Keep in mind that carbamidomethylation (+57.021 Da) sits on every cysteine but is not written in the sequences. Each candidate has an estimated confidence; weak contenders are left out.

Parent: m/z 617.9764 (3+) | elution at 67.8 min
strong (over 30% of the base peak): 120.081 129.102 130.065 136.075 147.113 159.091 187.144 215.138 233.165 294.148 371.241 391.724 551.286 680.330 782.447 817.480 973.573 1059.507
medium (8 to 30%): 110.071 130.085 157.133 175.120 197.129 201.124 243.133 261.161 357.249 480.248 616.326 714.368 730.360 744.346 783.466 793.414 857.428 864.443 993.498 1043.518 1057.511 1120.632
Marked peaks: 147.113 is y1; 294.148 is y2; 480.248 is y4; 551.286 is y5; 680.330 is y6; 793.414 is y7; 864.443 is y8; 993.498 is y9; 215.138 is b2; 371.241 is b3; 1059.507 is b9; 730.360 is b13++; 129.102 is y1-H2O; 130.085 is y1-NH3; 616.326 is y6-CH4SO; 197.129 is b2-H2O; 187.144 is a2
Ranking:
#1 TIRPM[Dioxidation]DIEAIEASVM[Oxidation]K, probability 0.70
#2 none of these, probability 0.30
Observed mass: 1850.907 Da

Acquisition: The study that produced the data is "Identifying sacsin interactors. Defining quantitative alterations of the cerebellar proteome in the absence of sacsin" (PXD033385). Species in the dataset: Homo sapiens and Mus musculus. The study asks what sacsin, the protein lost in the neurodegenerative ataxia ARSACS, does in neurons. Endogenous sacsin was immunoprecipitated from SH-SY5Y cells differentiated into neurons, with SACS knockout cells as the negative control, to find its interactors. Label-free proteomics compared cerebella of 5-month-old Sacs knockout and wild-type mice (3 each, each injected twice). Recorded for this sample: strain: C57BL/6; material: cerebellum; genotype: wild type; extract: whole tissue lysate (8 M urea); method: Orbitrap Exploris 480. Peptides were generated by digestion with trypsin. The experiment used HCD for fragmentation.